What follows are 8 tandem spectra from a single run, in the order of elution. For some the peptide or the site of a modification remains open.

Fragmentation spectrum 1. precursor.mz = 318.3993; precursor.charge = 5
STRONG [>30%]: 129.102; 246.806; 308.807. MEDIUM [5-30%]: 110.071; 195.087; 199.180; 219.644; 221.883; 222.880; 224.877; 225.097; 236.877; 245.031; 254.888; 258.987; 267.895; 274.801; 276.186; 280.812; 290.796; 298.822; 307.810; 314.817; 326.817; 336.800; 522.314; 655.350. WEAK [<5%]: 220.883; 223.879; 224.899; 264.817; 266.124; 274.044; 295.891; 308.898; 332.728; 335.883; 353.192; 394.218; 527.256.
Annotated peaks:
| m/z | ion |
|---|---|
| 110.071 | immonium H |
| 225.097 | b2 |
| 655.350 | y6 |
| 527.256 | y5 |
| 353.192 | b3 |
Candidate peptides:
1. HSKIIIIKKGHAKD (strong)

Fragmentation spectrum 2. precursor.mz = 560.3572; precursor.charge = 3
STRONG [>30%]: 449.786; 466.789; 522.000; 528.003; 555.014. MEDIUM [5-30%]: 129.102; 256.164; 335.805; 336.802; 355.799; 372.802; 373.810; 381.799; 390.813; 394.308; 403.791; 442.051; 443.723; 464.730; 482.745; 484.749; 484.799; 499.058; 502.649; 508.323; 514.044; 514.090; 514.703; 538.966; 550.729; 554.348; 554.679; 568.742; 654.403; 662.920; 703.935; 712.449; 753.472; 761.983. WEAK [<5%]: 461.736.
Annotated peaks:
| m/z | ion |
|---|---|
| 555.014 | parent-NH3+++ M+1 |
| 129.102 | a2 |
| 554.679 | parent-NH3+++ |
| 703.935 | y12-NH3++ |
| 654.403 | y11-NH3++ |
| 753.472 | y13-NH3++ |
| 508.323 | y13+++ |
| 712.449 | y12++ |
| 662.920 | y11++ |
| 256.164 | b3 |
| 554.348 | parent-H2O+++ |
| 761.983 | y13++ |
Candidate peptides:
1. GVVVVIKRRSGQRKP (weak)

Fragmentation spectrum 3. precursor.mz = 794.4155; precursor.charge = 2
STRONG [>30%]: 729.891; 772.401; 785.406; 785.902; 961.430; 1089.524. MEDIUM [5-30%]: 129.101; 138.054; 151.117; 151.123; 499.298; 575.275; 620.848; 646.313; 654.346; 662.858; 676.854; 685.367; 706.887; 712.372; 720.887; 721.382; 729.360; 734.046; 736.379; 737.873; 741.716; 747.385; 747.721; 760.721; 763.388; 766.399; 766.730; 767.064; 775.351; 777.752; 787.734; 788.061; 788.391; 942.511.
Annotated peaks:
| m/z | ion |
|---|---|
| 785.902 | parent-NH3++ |
| 785.406 | parent-H2O++ |
| 1089.524 | y9 |
| 961.430 | y8 |
| 620.848 | b10++ |
| 685.367 | b11++ |
| 646.313 | y6 |
| 942.511 | b7 |
| 721.382 | b12++ M+1 |
| 676.854 | b11-NH3++ |
| 712.372 | b12-NH3++ |
| 720.887 | b12++ |
| 499.298 | b4 |
| 575.275 | y5 |
| 775.351 | y7 |
| 737.873 | y12++ |
| 729.360 | y12-NH3++ |
Candidate peptides:
1. ITQRKWEAAREAE (very strong)

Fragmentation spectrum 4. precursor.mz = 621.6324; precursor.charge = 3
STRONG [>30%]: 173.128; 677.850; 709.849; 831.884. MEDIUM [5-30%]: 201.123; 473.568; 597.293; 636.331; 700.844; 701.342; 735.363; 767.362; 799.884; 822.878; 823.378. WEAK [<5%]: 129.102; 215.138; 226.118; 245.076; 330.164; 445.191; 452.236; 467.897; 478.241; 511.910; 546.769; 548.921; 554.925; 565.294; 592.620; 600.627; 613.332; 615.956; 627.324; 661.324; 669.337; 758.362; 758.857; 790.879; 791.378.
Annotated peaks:
| m/z | ion |
|---|---|
| 173.128 | a2 |
| 709.849 | y11++ |
| 677.850 | y11-CH4SO++ |
| 831.884 | y13++ |
| 201.123 | b2 |
| 799.884 | y13-CH4SO++ |
| 767.362 | y12++ |
| 701.342 | y11-NH3++ |
| 700.844 | y11-H2O++ |
| 735.363 | y12-CH4SO++ |
| 823.378 | y13-NH3++ |
| 822.878 | y13-H2O++ |
| 597.293 | y9++ |
| 758.857 | y12-H2O++ M+1 |
| 758.362 | y12-H2O++ |
| 330.164 | b3 |
| 661.324 | y10++ |
| 445.191 | b4 |
| 546.769 | y8++ |
| 511.910 | y12+++ |
| 226.118 | int(PQ) |
| 565.294 | y9-CH4SO++ |
| 478.241 | y7++ |
| 245.076 | int(ED) |
| 592.620 | y14+++ |
| 615.956 | parent-NH3+++ |
| 554.925 | y13+++ |
Candidate peptides:
1. SLEDPQTHSNRIYRM[Oxidation] (very strong)

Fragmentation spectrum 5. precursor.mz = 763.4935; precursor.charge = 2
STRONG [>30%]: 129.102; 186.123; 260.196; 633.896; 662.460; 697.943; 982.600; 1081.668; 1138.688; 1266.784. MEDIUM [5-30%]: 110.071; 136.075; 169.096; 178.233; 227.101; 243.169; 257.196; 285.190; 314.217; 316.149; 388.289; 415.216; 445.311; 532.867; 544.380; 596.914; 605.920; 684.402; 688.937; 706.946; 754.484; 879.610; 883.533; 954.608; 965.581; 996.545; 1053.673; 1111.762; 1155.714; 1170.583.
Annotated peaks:
| m/z | ion |
|---|---|
| 633.896 | b12++ |
| 697.943 | b13++ |
| 1266.784 | b12 |
| 260.196 | y2 |
| 1081.668 | b10 |
| 662.460 | y12++ |
| 982.600 | b9 |
| 186.123 | int(GK) |
| 1138.688 | b11 |
| 754.484 | parent-H2O++ |
| 883.533 | b8 |
| 316.149 | b3 |
| 445.311 | y4 |
| 1053.673 | a10 |
| 688.937 | b13-H2O++ |
| 314.217 | int(GKK) |
| 544.380 | y5 |
| 954.608 | a9 |
| 243.169 | y2-NH3 |
| 415.216 | b4 |
| 1111.762 | y10 |
| 257.196 | int(KK) |
| 388.289 | y3 |
| 684.402 | b6 |
| 605.920 | y11++ |
| 285.190 | int(VGK) |
| 965.581 | b9-NH3 |
Candidate peptides:
1. SDIVIRAKVVGKKL (very strong)

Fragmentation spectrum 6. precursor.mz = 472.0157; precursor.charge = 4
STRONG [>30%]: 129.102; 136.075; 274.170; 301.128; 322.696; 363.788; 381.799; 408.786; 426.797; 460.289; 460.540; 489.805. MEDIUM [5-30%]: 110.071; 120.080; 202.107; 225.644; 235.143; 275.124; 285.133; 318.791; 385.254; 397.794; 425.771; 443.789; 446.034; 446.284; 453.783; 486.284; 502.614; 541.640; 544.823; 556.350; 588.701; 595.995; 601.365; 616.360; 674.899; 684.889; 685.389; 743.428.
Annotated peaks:
| m/z | ion |
|---|---|
| 136.075 | immonium Y |
| 544.823 | y10++ |
| 541.640 | y14+++ |
| 743.428 | y13++ |
| 235.143 | a2 |
| 110.071 | immonium H |
| 595.995 | y15+++ |
| 120.080 | immonium F |
| 674.899 | y12++ |
| 601.365 | y11++ |
Candidate peptides:
1. VYHHFISDGVRKSLKV (strong)

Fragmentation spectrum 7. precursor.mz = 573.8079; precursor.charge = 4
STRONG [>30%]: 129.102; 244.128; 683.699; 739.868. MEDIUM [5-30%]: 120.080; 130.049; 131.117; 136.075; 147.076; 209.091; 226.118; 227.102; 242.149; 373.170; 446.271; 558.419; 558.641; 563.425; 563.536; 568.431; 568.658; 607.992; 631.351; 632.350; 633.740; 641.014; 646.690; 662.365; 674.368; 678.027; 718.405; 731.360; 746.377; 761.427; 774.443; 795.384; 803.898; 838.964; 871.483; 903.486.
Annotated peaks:
| m/z | ion |
|---|---|
| 244.128 | b2 |
| 683.699 | b17+++ |
| 147.076 | y1 |
| 227.102 | b2-NH3 |
| 226.118 | b2-H2O |
| 641.014 | b16+++ |
| 130.049 | y1-NH3 |
| 607.992 | b15+++ |
| 373.170 | b3 |
Candidate peptides:
1. DKEEILM[Oxidation]LHNKLRGQVQPQ (strong)

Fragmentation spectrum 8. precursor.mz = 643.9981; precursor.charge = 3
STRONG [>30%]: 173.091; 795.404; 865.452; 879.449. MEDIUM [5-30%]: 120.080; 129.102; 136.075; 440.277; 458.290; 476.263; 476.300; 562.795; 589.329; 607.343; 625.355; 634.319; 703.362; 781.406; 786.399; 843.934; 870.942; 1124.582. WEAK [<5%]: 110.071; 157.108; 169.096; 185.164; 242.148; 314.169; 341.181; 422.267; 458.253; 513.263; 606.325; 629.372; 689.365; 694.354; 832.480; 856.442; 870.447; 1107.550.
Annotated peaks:
| m/z | ion |
|---|---|
| 173.091 | y2 |
| 879.449 | b16++ |
| 795.404 | b14++ |
| 703.362 | b12++ |
| 786.399 | b14-H2O++ |
| 562.795 | b9++ |
| 843.934 | b15++ |
| 136.075 | immonium Y |
| 1124.582 | b9 |
| 870.942 | b16-NH3++ |
| 694.354 | b12-H2O++ |
| 870.447 | b16-H2O++ |
| 341.181 | y4 |
| 832.480 | b7 |
| 1107.550 | b9-NH3 |
| 169.096 | int(PA) |
Candidate peptides:
1. RPPLPRDYEPPSPSPAPG (strong)

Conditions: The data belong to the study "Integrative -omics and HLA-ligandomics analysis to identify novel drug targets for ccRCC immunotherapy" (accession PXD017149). Source organism: Homo sapiens. Experimental condition: material: tumor tissue; clinical group: clear cell renal cell carcinoma; extract: HLA class II peptides (Tü39 and L243 immunoprecipitation). The peptides were analyzed without enzymatic digestion. For these measurements the instrument was LTQ Orbitrap and fragmentation was done by HCD.